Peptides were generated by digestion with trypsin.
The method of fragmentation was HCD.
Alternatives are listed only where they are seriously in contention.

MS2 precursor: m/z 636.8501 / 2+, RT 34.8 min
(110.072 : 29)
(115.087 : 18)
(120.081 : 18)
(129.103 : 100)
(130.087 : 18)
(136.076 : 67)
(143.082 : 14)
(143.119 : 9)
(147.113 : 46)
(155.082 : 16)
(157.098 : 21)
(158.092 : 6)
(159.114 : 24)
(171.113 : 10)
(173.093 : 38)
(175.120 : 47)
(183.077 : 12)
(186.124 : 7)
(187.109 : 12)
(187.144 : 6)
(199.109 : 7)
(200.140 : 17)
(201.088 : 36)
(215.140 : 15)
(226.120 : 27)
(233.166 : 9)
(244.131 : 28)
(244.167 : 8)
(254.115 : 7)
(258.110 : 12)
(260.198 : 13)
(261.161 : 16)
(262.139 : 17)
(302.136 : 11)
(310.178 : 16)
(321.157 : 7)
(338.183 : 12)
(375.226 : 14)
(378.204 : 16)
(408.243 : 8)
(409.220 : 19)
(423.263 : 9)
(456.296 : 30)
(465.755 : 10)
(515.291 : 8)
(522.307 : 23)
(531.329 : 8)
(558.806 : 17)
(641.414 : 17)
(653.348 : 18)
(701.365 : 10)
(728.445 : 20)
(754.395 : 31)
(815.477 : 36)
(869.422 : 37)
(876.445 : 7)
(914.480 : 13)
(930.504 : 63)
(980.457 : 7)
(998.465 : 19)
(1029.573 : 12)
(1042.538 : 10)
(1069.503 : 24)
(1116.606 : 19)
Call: GVSVDSSGKPALR
Confidence: confident
Modified residues: none | Molecular formula: C53H93N17O19 | Calculated monoisotopic mass: 1271.6834 Da | Share of listed intensity explained: 38% | Bond coverage: 8 of 12 | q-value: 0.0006 | Specificity: one end was not made by the enzyme | Residues whose order the peaks leave open: G1-V2, G8-K9, P10-L12
Assignments: 129.103 a2, 157.098 b2, 158.092 y1-17, 175.120 y1, 226.120 b3-18, 244.131 b3, 302.136 internal SVD, 408.243 y8^2, 456.296 y4, 465.755 y9^2, 515.291 y10^2, 558.806 y11^2, 641.414 y6, 728.445 y7, 815.477 y8, 930.504 y9, 1029.573 y10, 1116.606 y11